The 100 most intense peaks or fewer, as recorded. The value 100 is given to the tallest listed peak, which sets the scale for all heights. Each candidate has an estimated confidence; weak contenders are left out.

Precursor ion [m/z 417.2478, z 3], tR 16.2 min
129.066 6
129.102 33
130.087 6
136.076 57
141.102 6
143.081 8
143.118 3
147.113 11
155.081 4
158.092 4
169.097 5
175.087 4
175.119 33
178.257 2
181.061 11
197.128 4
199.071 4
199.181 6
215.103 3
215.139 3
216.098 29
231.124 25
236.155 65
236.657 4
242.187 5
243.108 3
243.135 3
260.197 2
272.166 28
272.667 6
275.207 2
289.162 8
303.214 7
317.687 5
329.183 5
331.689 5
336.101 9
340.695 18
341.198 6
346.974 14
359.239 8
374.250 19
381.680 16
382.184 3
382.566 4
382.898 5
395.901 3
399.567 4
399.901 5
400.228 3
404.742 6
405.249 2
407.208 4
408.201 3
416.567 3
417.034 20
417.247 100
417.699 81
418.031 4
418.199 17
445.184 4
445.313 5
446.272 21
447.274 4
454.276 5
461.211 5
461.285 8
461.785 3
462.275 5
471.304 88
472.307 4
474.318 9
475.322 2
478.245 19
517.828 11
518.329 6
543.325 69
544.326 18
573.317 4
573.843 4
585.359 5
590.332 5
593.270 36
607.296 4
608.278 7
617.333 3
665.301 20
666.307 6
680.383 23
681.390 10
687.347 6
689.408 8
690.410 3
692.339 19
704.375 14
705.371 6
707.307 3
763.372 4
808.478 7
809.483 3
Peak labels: 175.119 -> y1 | 359.239 -> y3 | 446.272 -> y4 | 543.325 -> y5 | 272.166 -> y5 2+ | 680.383 -> y6 | 340.695 -> y6 2+ | 808.478 -> y7 | 404.742 -> y7 2+ | 461.285 -> y8 2+ | 517.828 -> y9 2+ | 216.098 -> b2 | 329.183 -> b3 | 158.092 -> y1-NH3 | 331.689 -> y6-H2O 2+ | 199.071 -> b2-NH3 | 689.408 -> b6-H2O | 272.667 -> y5 2+ M+1 | 341.198 -> y6 2+ M+1 | 447.274 -> y4 M+1 | 461.785 -> y8 2+ M+1 | 518.329 -> y9 2+ M+1 | 544.326 -> y5 M+1 | 681.390 -> y6 M+1 | 690.410 -> b6-H2O M+1 | 809.483 -> y7 M+1
Candidate sequences: {"SQILKHPSLAR": "90%"}
Mods: none | Molecular formula: C55H96N18O15 | Calculated monoisotopic mass: 1248.7303 Da | Bond coverage: 8 of 10 | Source protein: Large ribosomal subunit protein mL37 (Mrpl37, Q921S7) | Species: Mus musculus | Observed mass: 1248.722 Da

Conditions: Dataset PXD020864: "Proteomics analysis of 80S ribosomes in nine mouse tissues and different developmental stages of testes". Sample organism: Mus musculus. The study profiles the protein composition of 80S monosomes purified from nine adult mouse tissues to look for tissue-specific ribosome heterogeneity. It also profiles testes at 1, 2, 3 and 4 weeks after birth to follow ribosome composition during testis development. Recorded for this sample: material: kidney; time: adult; extract: 80S ribosome (monosome) proteins. The digesting enzyme was trypsin. For these measurements the instrument was Orbitrap Fusion Lumos and fragmentation was done by HCD.